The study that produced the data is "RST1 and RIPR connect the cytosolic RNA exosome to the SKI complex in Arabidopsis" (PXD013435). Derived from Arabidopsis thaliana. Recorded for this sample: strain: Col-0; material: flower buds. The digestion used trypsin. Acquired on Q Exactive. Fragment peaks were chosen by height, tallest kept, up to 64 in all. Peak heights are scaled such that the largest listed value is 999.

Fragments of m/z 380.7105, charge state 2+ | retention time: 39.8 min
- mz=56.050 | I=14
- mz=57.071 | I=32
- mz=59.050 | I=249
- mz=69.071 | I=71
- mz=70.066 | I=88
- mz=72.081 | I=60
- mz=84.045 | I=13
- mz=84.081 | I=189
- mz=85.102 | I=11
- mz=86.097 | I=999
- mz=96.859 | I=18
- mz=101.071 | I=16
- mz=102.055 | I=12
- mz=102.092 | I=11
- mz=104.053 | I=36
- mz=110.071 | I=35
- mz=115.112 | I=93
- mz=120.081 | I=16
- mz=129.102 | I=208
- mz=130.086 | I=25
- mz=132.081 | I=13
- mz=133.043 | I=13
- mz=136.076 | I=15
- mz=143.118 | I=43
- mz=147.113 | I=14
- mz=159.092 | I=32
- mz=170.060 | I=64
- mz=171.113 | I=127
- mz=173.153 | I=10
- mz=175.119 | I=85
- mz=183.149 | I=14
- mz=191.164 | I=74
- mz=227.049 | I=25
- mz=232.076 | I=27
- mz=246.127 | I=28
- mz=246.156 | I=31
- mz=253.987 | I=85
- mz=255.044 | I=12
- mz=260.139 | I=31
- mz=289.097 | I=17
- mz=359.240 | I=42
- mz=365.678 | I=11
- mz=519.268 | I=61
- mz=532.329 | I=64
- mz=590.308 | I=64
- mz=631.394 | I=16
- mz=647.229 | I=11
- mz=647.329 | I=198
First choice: IGAC[Carbamidomethyl]IAR (prob. 0.99)
PTMs: carbamidomethylation on C4
Calculated mass: 759.4061 Da
Cleavages seen: 6 of 6
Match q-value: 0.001
Observed mass: 759.406 Da
Residues the ladder does not order: none
Matched peaks:
- mz=56.050 | I=14 | ann=?
- mz=57.071 | I=32 | ann=?
- mz=59.050 | I=249 | ann=?
- mz=69.071 | I=71 | ann=?
- mz=70.066 | I=88 | ann=?
- mz=72.081 | I=60 | ann=?
- mz=84.045 | I=13 | ann=?
- mz=84.081 | I=189 | ann=?
- mz=85.102 | I=11 | ann=?
- mz=86.097 | I=999 | ann=imm L/I
- mz=96.859 | I=18 | ann=?
- mz=101.071 | I=16 | ann=?
- mz=102.055 | I=12 | ann=?
- mz=102.092 | I=11 | ann=?
- mz=104.053 | I=36 | ann=?
- mz=110.071 | I=35 | ann=?
- mz=115.112 | I=93 | ann=?
- mz=120.081 | I=16 | ann=?
- mz=129.102 | I=208 | ann=?
- mz=130.086 | I=25 | ann=?
- mz=132.081 | I=13 | ann=?
- mz=133.043 | I=13 | ann=imm C(cam)
- mz=136.076 | I=15 | ann=?
- mz=143.118 | I=43 | ann=a2
- mz=147.113 | I=14 | ann=?
- mz=159.092 | I=32 | ann=?
- mz=170.060 | I=64 | ann=?
- mz=171.113 | I=127 | ann=b2
- mz=173.153 | I=10 | ann=?
- mz=175.119 | I=85 | ann=y1
- mz=183.149 | I=14 | ann=?
- mz=191.164 | I=74 | ann=?
- mz=227.049 | I=25 | ann=?
- mz=232.076 | I=27 | ann=int(AC[Carbamidomethyl])
- mz=246.127 | I=28 | ann=?
- mz=246.156 | I=31 | ann=y2
- mz=253.987 | I=85 | ann=?
- mz=255.044 | I=12 | ann=?
- mz=260.139 | I=31 | ann=y4^2+
- mz=289.097 | I=17 | ann=int(GAC[Carbamidomethyl])
- mz=359.240 | I=42 | ann=y3
- mz=365.678 | I=11 | ann=?
- mz=519.268 | I=61 | ann=y4
- mz=532.329 | I=64 | ann=?
- mz=590.308 | I=64 | ann=y5
- mz=631.394 | I=16 | ann=?
- mz=647.229 | I=11 | ann=?
- mz=647.329 | I=198 | ann=y6